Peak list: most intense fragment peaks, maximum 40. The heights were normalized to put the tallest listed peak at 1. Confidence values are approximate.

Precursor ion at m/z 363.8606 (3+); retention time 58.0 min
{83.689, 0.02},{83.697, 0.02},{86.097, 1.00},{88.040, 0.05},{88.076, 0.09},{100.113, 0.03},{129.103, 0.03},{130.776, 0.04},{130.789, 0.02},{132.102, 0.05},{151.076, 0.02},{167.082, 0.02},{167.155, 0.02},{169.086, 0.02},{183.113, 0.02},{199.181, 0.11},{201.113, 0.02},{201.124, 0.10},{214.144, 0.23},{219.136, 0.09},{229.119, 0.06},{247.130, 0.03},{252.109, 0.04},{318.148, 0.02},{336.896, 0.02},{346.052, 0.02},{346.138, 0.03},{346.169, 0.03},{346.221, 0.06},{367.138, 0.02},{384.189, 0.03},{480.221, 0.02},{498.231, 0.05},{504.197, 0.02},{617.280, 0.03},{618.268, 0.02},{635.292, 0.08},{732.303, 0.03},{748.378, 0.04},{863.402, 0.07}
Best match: LIDLHNHDL
Chance of being right: 0.99
Mods: none; Monoisotopic mass: 1088.5615 Da; Bond coverage: 7 of 8; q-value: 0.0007; Organism: Homo sapiens; Stretches of unproven order: none
Peaks accounted for:
{83.689, 0.02} "?",{83.697, 0.02} "?",{86.097, 1.00} "imm. L/I",{88.040, 0.05} "imm. D",{88.076, 0.09} "?",{100.113, 0.03} "?",{129.103, 0.03} "?",{130.776, 0.04} "?",{130.789, 0.02} "?",{132.102, 0.05} "y1",{151.076, 0.02} "?",{167.082, 0.02} "?",{167.155, 0.02} "?",{169.086, 0.02} "?",{183.113, 0.02} "?",{199.181, 0.11} "a2",{201.113, 0.02} "?",{201.124, 0.10} "?",{214.144, 0.23} "?",{219.136, 0.09} "?",{229.119, 0.06} "y2-H2O",{247.130, 0.03} "y2",{252.109, 0.04} "internal-HN",{318.148, 0.02} "y5 2+",{336.896, 0.02} "?",{346.052, 0.02} "?",{346.138, 0.03} "?",{346.169, 0.03} "?",{346.221, 0.06} "?",{367.138, 0.02} "internal-NHD",{384.189, 0.03} "y3",{480.221, 0.02} "y4-H2O",{498.231, 0.05} "y4",{504.197, 0.02} "internal-HNHD",{617.280, 0.03} "y5-H2O",{618.268, 0.02} "y5-NH3",{635.292, 0.08} "y5",{732.303, 0.03} "?",{748.378, 0.04} "y6",{863.402, 0.07} "y7"

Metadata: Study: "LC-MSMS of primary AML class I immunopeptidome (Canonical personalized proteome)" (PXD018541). Biological source: Homo sapiens. Sample details: material: leukemic blasts; clinical group: acute myeloid leukemia; extract: MHC class I peptides. Prep note: protease digestion skipped. The instrument used was Q Exactive HF.